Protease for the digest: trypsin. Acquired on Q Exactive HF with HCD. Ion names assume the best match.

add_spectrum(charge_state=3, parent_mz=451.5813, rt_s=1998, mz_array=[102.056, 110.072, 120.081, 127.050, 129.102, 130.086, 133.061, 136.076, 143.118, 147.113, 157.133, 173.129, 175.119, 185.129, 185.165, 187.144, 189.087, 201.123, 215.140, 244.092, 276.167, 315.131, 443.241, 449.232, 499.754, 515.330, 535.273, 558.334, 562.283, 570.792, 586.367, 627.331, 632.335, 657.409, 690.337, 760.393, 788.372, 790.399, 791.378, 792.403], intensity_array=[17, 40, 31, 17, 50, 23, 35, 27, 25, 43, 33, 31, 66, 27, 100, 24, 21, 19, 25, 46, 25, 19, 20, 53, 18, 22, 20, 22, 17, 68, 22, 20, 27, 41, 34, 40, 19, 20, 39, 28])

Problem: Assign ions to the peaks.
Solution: 175.119: y1 +R, 276.167: y2 +T, 632.335: y5 +NLE, 760.393: y6 +Q, 449.232: y7 2+ +H, 499.754: y8 2+ +T, 535.273: y9 2+ +A, 570.792: y10 2+ +A, 627.331: y11 2+ +I, 562.283: y10-NH3 2+, 185.165: a2, 102.056: imm E, 110.072: imm H

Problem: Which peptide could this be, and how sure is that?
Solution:
#1 VIAATHQNLETR - 99%